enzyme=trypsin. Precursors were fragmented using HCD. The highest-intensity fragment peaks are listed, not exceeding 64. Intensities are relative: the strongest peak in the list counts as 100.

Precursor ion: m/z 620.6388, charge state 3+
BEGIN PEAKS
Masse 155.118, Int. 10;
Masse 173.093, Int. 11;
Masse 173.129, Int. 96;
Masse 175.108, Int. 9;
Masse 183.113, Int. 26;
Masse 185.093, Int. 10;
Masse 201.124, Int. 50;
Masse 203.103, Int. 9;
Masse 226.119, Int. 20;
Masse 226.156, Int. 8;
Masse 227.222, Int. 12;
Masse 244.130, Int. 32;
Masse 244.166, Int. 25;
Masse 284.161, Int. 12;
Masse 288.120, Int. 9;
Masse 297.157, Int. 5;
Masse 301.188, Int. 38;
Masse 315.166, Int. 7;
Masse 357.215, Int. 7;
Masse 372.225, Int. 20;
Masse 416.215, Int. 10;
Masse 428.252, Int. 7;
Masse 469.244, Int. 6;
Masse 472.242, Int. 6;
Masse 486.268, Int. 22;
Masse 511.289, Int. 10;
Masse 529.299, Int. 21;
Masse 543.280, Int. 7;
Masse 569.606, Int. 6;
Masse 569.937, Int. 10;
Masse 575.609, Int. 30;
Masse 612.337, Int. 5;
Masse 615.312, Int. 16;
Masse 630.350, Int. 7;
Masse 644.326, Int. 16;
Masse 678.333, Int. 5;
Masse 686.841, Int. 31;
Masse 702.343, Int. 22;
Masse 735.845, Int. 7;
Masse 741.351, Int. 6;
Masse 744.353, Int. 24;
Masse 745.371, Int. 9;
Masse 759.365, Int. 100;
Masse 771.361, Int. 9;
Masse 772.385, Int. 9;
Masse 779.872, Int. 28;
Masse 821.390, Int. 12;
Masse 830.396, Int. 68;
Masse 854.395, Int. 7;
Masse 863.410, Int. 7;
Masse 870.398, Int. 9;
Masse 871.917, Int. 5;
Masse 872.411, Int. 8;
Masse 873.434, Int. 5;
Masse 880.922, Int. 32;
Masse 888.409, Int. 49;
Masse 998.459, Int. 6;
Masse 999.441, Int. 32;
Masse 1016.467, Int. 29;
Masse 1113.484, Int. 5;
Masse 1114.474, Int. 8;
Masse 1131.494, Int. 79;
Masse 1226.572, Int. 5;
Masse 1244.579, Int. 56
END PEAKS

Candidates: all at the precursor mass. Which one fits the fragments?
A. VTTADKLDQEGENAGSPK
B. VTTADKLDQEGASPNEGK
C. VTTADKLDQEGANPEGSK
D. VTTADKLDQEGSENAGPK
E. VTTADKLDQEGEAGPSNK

Option: D; peptide: VTTADKLDQEGSENAGPK. Ion matches (b and y): 13 for A, 13 for B, 13 for C, 17 for D and 12 for E.

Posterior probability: 0.99
Fragment matches: y8 = 759.37 | a2 = 173.13 | y11 = 1131.49 | y16 2+ = 830.40 | y12 = 1244.58 | b2 = 201.12 | y9 = 888.41 | y3 = 301.19 | y17 2+ = 880.92 | int. DK = 244.13 | y10-NH3 = 999.44 | y13 2+ = 686.84 | y10 = 1016.47 | y15 2+ = 779.87 | b2-H2O = 183.11 | y2 = 244.17 | y14 2+ = 744.35 | y5 = 486.27 | y7 = 702.34 | y4 = 372.23 | int. AGP = 226.12 | y6 = 615.31 | y16-H2O 2+ = 821.39 | b3-H2O = 284.16 | int. TA = 173.09 | int. TADK = 416.22 | int. TT-H2O = 185.09 | b15-H2O 2+ = 771.36 | int. TT = 203.10 | y9-H2O = 870.40 | int. TAD = 288.12 | int. TT-CO = 175.11 | y17-NH3 2+ = 872.41 | y11-NH3 = 1114.47 | y2-H2O = 226.16 | int. ADKL = 428.25 | int. DKL = 357.22 | b14-H2O 2+ = 735.85 | int. ADK = 315.17 | y5-NH3 = 469.24 | y8-H2O = 741.35 | y10-H2O = 998.46 | int. DKLD = 472.24 | y13-NH3 2+ = 678.33 | y17-H2O 2+ = 871.92 | y11-H2O = 1113.48 | y12-H2O = 1226.57